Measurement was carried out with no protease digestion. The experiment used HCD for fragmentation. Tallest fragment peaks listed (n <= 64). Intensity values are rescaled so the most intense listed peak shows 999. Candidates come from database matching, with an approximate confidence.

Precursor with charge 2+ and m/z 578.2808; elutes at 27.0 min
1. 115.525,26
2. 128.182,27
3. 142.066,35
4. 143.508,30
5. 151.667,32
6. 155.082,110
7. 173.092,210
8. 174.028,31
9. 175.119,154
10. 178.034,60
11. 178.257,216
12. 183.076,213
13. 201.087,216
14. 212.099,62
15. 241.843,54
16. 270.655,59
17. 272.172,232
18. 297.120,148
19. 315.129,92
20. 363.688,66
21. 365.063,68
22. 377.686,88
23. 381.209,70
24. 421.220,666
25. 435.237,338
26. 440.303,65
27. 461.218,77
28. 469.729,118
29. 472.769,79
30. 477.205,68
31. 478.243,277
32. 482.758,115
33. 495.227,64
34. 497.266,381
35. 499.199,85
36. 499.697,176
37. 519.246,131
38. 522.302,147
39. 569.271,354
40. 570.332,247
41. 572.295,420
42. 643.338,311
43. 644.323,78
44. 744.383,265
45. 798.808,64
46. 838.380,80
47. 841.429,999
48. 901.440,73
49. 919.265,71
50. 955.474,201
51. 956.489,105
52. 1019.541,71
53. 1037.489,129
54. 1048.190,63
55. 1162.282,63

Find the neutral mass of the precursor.
1154.547 Da. Working: subtract the proton mass 1.00728 from the m/z, then multiply by 2.

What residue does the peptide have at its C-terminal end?
Arginine, i.e. R.

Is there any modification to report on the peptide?
No, none.

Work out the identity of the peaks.
175.119 (y1) | 272.172 (y2) | 435.237 (y3) | 572.295 (y4) | 643.338 (y5) | 744.383 (y6) | 841.429 (y7) | 421.220 (y7++) | 955.474 (y8) | 478.243 (y8++) | 201.087 (b2) | 315.129 (b3) | 363.688 (y6-H2O++) | 469.729 (y8-NH3++) | 183.076 (b2-H2O) | 297.120 (b3-H2O) | 495.227 (b5-H2O) | 173.092 (a2) | 569.271 (parent-H2O++)

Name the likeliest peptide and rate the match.
EANPTAHYPR [almost certain, 99%]

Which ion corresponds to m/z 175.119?
The annotation at m/z 175.119 is y1, which stands for the last residue (R), charge 1+.

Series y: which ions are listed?
y1, y2, y3, y4, y5, y6, y7 and y8.

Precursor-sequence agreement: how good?
The m/z calculates to 578.2807, so the error is +0.2 ppm.